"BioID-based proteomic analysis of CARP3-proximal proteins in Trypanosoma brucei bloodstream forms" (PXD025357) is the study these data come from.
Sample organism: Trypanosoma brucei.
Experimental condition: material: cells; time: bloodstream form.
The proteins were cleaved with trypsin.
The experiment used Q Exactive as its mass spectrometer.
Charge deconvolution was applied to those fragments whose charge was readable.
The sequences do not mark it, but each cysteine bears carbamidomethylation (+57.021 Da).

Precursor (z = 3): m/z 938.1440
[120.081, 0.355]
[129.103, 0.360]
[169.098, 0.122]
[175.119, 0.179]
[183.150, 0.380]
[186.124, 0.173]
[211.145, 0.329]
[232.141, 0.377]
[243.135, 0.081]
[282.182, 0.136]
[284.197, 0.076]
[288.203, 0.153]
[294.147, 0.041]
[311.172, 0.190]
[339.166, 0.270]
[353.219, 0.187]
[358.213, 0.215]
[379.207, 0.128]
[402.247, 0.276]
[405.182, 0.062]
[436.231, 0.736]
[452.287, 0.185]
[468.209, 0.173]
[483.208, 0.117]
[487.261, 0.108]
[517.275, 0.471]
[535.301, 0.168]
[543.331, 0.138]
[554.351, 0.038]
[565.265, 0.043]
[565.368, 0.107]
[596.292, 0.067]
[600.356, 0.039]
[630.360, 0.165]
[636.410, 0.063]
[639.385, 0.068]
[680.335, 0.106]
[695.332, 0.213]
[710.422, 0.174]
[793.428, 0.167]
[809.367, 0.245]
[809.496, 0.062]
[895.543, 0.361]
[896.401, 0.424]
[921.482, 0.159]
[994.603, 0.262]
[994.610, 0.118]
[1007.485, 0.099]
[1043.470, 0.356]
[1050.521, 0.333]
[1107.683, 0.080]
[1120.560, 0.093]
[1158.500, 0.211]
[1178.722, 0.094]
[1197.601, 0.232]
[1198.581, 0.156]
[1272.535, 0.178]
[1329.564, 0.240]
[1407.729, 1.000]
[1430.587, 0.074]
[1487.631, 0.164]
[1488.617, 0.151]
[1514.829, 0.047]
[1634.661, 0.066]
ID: GKPIFPALAVLAFGTGNDFSNCVGFGR
Probability: 0.99
Runners-up: none
PTMs: only the fixed ones
Chemical formula: C129H194N34O35S
Theoretical neutral mass: 2811.4167 Da
Mass error: -2.3 ppm
Matched intensity: 55%
Cleavages seen: 20 of 26
Species: Trypanosoma brucei
Precursor neutral mass: 2811.410 Da
Assigned peaks:
m/z 120.081: Imm-F
m/z 169.098: b2-NH3
m/z 175.119: y1
m/z 183.150: internal-PI-CO
m/z 186.124: b2
m/z 211.145: internal-PI
m/z 232.141: y2
m/z 282.182: internal-PAL
m/z 284.197: internal-LAV
m/z 353.219: internal-PALA
m/z 358.213: internal-PIF
m/z 379.207: y3
m/z 405.182: y7^2+
m/z 436.231: y4
m/z 452.287: internal-PALAV
m/z 535.301: y5
m/z 543.331: b5
m/z 554.351: b11^2+
m/z 565.368: internal-PALAVL
m/z 639.385: internal-PIFPAL
m/z 695.332: y6
m/z 809.367: y7
m/z 895.543: b9
m/z 896.401: y8
m/z 994.610: b10
m/z 1043.470: y9
m/z 1107.683: b11
m/z 1158.500: y10
m/z 1178.722: b12
m/z 1272.535: y11
m/z 1329.564: y12
m/z 1430.587: y13
m/z 1487.631: y14